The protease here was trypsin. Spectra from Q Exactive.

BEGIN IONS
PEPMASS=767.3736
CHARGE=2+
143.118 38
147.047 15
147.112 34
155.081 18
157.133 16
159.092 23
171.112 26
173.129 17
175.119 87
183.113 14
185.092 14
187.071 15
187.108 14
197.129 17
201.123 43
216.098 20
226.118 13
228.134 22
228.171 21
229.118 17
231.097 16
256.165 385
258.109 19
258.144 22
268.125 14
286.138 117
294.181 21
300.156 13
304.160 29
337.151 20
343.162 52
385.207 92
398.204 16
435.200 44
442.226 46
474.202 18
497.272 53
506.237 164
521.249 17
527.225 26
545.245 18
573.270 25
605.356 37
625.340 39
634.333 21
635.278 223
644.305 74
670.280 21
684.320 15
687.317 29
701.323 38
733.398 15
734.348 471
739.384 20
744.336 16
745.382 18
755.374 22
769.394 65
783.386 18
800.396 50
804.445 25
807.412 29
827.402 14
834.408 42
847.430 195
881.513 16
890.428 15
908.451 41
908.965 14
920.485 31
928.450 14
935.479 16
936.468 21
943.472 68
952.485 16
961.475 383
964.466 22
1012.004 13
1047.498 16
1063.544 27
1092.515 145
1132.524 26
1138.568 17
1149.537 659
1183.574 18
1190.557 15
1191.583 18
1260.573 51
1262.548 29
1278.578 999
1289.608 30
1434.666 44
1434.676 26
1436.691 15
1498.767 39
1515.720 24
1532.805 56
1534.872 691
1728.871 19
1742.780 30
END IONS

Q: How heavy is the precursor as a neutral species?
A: The expression (m/z − 1.00728) × 2 evaluates to 1532.733 Da.

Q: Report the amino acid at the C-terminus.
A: It is arginine (R).

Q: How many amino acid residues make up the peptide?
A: Peptide length = 13 residues.

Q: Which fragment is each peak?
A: 175.119 [y1+ +R], 304.160 [y2+ +E], 435.200 [y3+ +M], 506.237 [y4+ +A], 635.278 [y5+ +E], 734.348 [y6+ +V], 847.430 [y7+ +I], 961.475 [y8+ +N], 1092.515 [y9+ +M], 1149.537 [y10+ +G], 1278.578 [y11+ +E], 1434.676 [y12+ +K(+27.99)], 256.165 [b2+ +VK(+27.99)], 385.207 [b3+ +E], 442.226 [b4+ +G], 573.270 [b5+ +M], 687.317 [b6+ +N], 800.396 [b7+ +I], 943.472 [y8-H2O+], 1260.573 [y11-H2O+], 670.280 [b6-NH3+], 228.171 [a2+], 187.071 [EG internal], 201.123 [VE-CO internal], 228.134 [NI internal], 229.118 [VE internal], 258.144 [K(+27.99)E-CO internal], 286.138 [K(+27.99)E internal], 300.156 [VEA internal], 343.162 [K(+27.99)EG internal], 474.202 [K(+27.99)EGM internal]

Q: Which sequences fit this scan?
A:
1. VK(+27.99)EGMNIVEAMER, probable